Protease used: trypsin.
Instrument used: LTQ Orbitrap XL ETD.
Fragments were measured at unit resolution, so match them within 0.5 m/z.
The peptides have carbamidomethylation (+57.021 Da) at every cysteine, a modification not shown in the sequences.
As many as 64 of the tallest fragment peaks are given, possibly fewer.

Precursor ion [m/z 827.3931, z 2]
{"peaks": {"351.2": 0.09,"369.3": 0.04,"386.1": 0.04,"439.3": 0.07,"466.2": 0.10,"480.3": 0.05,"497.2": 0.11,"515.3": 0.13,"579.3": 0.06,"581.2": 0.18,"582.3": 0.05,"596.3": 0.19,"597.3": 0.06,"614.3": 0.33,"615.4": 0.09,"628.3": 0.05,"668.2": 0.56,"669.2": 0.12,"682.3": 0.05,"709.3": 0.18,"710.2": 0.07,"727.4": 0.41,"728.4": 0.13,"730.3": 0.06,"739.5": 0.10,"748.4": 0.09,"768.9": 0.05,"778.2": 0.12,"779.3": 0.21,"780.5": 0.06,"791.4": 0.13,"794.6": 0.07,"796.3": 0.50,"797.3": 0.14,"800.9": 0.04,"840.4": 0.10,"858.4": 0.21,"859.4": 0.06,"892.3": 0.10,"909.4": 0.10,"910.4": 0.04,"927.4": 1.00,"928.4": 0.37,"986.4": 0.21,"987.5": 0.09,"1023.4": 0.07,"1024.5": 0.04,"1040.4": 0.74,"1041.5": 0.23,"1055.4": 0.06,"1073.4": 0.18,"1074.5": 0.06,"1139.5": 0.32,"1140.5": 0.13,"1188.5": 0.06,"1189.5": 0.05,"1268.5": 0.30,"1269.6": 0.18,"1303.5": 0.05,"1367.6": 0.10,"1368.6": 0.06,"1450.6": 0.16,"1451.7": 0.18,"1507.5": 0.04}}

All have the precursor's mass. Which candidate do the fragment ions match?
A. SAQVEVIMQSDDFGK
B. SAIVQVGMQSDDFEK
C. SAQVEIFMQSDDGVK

Choice A (SAQVEVIMQSDDFGK). Number of matched b and y ions: 22 for A, 2 for B and 8 for C.

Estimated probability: 0.99
Fragment matches:
ion	m/z
y3	351.2
y4	466.2
y5	581.2
y6	668.2
y7	796.3
y8	927.4
y9	1040.4
y10	1139.5
y11	1268.5
y12	1367.6
y13++	748.4
b4	386.1
b5	515.3
b6	614.3
b7	727.4
b8	858.4
b9	986.4
b10	1073.4
b11	1188.5
b12	1303.5
b13	1450.6
b14	1507.5
y7-H2O	778.2
y7-NH3	779.3
y8-H2O	909.4
y9-NH3	1023.4
y13-H2O++	739.5
b5-H2O	497.2
b6-H2O	596.3
b7-H2O	709.3
b8-H2O	840.4
b10-H2O	1055.4
y5 isotope	582.3
b6 isotope	615.4
y6 isotope	669.2
b7-H2O isotope	710.2
b7 isotope	728.4
y7-NH3 isotope	780.5
y7 isotope	797.3
b8 isotope	859.4
y8 isotope	928.4
b9 isotope	987.5
y9-NH3 isotope	1024.5
y9 isotope	1041.5
b10 isotope	1074.5
y10 isotope	1140.5
b11 isotope	1189.5
y11 isotope	1269.6
y12 isotope	1368.6
b13 isotope	1451.7